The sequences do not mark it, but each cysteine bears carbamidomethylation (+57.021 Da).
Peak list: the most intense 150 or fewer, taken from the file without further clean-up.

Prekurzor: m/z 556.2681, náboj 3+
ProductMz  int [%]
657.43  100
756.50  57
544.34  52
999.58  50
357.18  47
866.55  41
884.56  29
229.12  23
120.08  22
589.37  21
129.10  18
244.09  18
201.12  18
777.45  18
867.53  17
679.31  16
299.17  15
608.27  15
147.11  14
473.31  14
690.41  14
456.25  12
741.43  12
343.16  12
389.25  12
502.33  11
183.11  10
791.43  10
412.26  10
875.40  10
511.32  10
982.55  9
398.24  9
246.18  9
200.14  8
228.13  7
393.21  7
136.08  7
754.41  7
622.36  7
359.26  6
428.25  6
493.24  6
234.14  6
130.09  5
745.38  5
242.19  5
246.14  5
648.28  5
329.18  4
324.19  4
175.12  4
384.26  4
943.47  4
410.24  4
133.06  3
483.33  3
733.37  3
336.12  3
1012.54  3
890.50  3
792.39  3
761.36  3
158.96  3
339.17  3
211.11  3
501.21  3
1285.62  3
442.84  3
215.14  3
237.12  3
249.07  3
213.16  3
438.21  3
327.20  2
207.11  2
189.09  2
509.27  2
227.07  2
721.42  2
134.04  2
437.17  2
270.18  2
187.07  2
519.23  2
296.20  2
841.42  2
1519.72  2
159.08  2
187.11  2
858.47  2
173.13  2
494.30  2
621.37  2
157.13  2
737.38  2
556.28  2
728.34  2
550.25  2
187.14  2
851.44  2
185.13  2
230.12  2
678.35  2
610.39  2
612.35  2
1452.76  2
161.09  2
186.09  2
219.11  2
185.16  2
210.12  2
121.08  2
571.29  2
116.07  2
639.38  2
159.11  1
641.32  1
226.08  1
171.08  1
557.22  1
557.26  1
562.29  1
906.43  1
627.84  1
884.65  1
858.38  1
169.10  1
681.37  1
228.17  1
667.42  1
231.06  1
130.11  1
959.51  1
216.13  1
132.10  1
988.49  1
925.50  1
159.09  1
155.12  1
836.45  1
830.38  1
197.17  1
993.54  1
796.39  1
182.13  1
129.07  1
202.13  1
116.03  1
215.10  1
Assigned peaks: y1 +K 147.11, y2 +S 234.14, y4 +CV 493.24, y5 +D 608.27, y6 +A 679.31, y7 +L 792.39, y8 +N 906.43, y11 +HEL 1285.62, y13 +SF 1519.72, b4 519.23, b5 +E 648.28, b6 +L 761.36, b7 +N 875.40, b7^2 438.21, b8 +L 988.49, y1-H2O 129.10, y1-NH3 130.09, y2-H2O 216.13, b7-NH3 858.38, a2 207.11, a6 733.37, imm F 120.08, imm F+i 121.08, y1-H2O+i 130.11
What it could be:
  FSFHELNLADCVSK | 0.90
Modifications: only the fixed ones
Molecular formula: C74H111N19O23S
Mass error: +0.2 ppm
From protein: Putative CorA ion transporter (NVIE_000130, A0A060HFN9)
Measured neutral mass: 1665.782 Da
Order not shown by the fragments: S2-F3, C11-V12

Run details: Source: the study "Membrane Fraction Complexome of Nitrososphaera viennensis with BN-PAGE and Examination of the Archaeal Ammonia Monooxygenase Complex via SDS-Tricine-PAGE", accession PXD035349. The sample was obtained from Nitrososphaera viennensis EN76. Recorded for this sample: strain: EN76; material: membrane fraction; medium: freshwater medium with ammonium chloride and pyruvate; setting: continuous bioreactor culture; extract: n-dodecyl-beta-D-maltoside solubilised membrane proteins, gel bands. The peptides result from digestion with trypsin. The instrument used was Q Exactive HF. Fragments with a clear isotope pattern were recalculated as singly charged ions.